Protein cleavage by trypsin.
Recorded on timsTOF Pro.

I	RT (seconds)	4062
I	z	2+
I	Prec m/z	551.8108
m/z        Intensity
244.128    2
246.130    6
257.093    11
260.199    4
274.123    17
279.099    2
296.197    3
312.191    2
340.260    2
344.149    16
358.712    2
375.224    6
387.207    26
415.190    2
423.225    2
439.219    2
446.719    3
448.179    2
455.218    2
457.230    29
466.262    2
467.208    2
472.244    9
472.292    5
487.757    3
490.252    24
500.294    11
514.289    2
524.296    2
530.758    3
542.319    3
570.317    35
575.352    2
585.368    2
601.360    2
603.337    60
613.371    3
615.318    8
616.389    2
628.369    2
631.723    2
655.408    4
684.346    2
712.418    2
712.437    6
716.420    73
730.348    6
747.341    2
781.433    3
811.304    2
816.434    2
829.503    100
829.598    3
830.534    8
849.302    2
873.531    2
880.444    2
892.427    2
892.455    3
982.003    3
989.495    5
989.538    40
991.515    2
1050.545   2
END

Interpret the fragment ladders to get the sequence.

Taking the precursor at m/z 551.8108 with its charge of 2+, we get a neutral mass of 1101.607 Da.

From the C-terminus, the y series, with water plus one proton (19.018) as its origin:
y2 260.199: +241.181 = maybe K + L/I; order not shown
y3 375.224: +115.025 = D
y4 490.252: +115.028 = D
y5 603.337: +113.085 = L/I
y6 716.420: +113.083 = L/I
y7 829.503: +113.083 = L/I
y8 989.538: +160.035 = C(+57.02)
Intact peptide (MH+) less the final y ion: 113.08 = L/I

The b ladder begins at 1.007 (a proton) and is read from the N-terminus:
b2 274.123: +273.116 = maybe C(+57.02) + L/I, or S + W; order not shown
b3 387.207: +113.084 = L/I
b4 500.294: +113.087 = L/I
b5 613.371: +113.077 = L/I

Result: LC(+57.02)LLLDD<gap 241.181>, incomplete where a mass is shown. L stands for leucine or isoleucine, which have the same mass.

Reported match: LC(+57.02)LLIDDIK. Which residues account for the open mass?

241.181 = IK (calculated 241.179)
Calculated mass 1101.610 Da; observed 1101.607 Da.

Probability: 0.99
Peak annotations: a2 (246.130), y2 (260.199), b2 (274.123), LLI internal (340.260), IDD internal (344.149), y6++ (358.712), y3 (375.224), b3 (387.207), LIDD internal (457.230), y4-H2O (472.244), y4 (490.252), b4 (500.294), y5 (603.337), b5 (613.371), y6 (716.420), y7 (829.503), y8 (989.538)